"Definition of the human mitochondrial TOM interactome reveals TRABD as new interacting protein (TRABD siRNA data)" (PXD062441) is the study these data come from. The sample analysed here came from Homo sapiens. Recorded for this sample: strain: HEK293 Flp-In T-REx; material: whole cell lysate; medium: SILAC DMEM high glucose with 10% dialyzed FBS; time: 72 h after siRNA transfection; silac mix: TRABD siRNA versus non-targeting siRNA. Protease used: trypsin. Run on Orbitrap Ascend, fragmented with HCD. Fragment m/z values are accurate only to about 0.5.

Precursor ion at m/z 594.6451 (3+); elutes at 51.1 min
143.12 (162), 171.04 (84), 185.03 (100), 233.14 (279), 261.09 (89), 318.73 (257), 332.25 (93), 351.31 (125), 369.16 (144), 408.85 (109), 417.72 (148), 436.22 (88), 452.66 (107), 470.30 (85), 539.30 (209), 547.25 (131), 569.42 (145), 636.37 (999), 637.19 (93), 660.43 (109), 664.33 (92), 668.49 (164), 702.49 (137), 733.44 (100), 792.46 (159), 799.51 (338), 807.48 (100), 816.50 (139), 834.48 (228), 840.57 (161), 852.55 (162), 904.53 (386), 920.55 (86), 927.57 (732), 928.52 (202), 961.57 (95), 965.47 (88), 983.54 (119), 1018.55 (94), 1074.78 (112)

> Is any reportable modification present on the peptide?
Yes. Modification list: a heavy SILAC label on R17.

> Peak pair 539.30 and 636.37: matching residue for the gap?
The observed gap, 97.07, agrees with the residue mass of proline (P), 97.05.

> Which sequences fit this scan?
HIVLSGGSTMYPGLPSR[+10.0083]
How sure: very high
Alternative assignments: none in contention

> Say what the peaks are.
y1 or y3^2: 185.03
b2-H2O: 233.14
y6^2: 318.73
b3-H2O: 332.25
y3-H2O: 351.31
y3: 369.16
b9-H2O^2: 417.72
y5: 539.30
y6: 636.37
y6 M+1: 637.19
y13^2: 660.43
b7: 664.33
b8-H2O: 733.44
y7 or b16^2: 799.51
b9-H2O: 834.48
b9: 852.55
b10-H2O: 965.47
b10: 983.54

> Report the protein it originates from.
Actin-related protein 2 (ACTR2, P61160), residues 300 to 316.

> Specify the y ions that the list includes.
y3, y5, y6 and y13.

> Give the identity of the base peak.
The peak at m/z 636.37 is y6: the last 6 residues (PGLPSR), charge 1+.

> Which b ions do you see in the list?
b7, b9 and b10.